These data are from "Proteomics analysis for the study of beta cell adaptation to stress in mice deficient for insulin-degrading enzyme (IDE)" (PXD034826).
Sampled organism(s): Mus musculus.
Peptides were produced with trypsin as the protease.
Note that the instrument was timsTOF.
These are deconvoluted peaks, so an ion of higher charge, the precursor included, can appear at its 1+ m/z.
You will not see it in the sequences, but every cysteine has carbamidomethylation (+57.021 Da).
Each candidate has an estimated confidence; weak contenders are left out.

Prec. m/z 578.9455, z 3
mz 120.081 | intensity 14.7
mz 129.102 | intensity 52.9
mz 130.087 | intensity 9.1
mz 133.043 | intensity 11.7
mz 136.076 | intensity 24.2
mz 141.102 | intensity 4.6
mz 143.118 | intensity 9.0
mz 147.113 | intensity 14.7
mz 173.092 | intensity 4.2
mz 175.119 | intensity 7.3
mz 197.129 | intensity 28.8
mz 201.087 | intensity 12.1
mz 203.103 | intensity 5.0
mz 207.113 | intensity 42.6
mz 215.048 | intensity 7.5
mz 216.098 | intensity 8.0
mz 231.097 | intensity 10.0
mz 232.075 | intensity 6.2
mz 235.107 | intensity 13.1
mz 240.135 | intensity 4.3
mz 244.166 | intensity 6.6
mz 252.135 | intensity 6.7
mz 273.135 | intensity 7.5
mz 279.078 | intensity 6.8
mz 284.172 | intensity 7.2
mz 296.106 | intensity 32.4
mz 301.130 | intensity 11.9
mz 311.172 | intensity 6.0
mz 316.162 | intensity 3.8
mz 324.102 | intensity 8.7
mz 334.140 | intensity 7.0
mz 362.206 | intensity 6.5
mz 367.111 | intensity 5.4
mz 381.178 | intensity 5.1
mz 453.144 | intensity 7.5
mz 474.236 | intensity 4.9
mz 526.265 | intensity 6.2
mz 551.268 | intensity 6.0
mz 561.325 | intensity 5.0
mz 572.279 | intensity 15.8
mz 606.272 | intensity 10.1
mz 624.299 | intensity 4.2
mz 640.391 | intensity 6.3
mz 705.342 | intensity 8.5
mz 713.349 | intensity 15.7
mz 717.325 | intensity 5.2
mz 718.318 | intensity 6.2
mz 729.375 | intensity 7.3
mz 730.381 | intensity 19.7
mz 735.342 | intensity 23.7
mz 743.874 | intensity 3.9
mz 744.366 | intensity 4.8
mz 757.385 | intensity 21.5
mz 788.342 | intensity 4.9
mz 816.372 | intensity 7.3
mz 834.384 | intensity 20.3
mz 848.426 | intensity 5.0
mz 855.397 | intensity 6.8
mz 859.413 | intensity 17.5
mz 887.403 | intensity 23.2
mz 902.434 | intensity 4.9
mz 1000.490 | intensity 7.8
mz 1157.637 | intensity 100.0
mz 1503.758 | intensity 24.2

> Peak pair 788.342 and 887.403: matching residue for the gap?
Observed difference: 99.061. Matching residue: valine (V). Residue mass: 99.068.

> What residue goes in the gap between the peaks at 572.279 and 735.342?
Delta = 163.063; match: tyrosine (Y) (residue mass 163.063).

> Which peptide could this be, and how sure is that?
- ACSDRPTVIYSSNHK | 99%

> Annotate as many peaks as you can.
147.11 is y(1), 284.17 is y(2), 572.28 is y(5), 735.34 is y(6), 848.43 is y(7), 1503.76 is y(13), 232.08 is b(2), 788.34 is b(7), 887.40 is b(8), 1000.49 is b(9), 129.10 is y(1)-H2O, 130.09 is y(1)-NH3, 717.33 is y(6)-H2O, 718.32 is y(6)-NH3, 743.87 is y(13)-NH3²⁺, 859.41 is a(8), 133.04 is imm. C(cam), 136.08 is imm. Y